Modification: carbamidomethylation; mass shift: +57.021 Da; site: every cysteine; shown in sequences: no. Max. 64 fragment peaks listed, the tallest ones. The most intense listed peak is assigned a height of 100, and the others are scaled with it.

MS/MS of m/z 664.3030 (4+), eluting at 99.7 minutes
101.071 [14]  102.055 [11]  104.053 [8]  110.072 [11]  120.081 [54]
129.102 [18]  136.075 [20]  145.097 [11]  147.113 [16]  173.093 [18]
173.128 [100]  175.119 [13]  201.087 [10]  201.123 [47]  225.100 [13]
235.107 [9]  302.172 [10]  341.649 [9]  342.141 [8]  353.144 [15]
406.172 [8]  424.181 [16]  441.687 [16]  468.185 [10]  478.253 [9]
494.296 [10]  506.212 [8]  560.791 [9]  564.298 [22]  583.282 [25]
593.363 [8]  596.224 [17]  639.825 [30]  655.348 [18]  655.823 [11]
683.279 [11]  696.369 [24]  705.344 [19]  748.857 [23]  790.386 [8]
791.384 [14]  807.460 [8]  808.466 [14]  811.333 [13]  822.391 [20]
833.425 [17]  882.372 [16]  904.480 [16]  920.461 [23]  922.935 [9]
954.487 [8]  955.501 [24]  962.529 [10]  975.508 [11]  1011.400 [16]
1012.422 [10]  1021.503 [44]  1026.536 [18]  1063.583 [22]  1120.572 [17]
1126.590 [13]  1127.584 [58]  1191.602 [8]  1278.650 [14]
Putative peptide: SHDQQSQAEFSMSAVTSHLSGTYR [0.99]
Formula: C110H168N34O41S
Calculated monoisotopic mass: 2653.1827 Da
Bond coverage: 17 of 23
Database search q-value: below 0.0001
Neutral mass: 2653.183 Da
Assignments: 175.12 [y1], 583.28 [y5], 696.37 [y6], 833.43 [y7], 920.46 [y8], 1021.50 [y9], 1120.57 [y10], 560.79 [y10 2+], 1191.60 [y11], 1278.65 [y12], 639.83 [y12 2+], 705.34 [y13 2+], 748.86 [y14 2+], 822.39 [y15 2+], 225.10 [b2], 468.19 [b4], 683.28 [b6], 342.14 [b6 2+], 811.33 [b7], 406.17 [b7 2+], 882.37 [b8], 441.69 [b8 2+], 1011.40 [b9], 506.21 [b9 2+], 173.09 [internal AE-CO], 173.13 [internal VT-CO], 201.09 [internal AE], 201.12 [internal VT], 235.11 [internal FS], 101.07 [imm(Q)], 102.06 [imm(E)], 104.05 [imm(M)], 110.07 [imm(H)], 120.08 [imm(F)], 136.08 [imm(Y)]

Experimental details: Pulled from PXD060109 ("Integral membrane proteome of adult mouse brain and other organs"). The sample is from Mus musculus. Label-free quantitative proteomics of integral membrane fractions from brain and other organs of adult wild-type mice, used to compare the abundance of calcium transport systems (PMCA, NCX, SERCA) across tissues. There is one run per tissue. Peptides were produced with trypsin as the protease.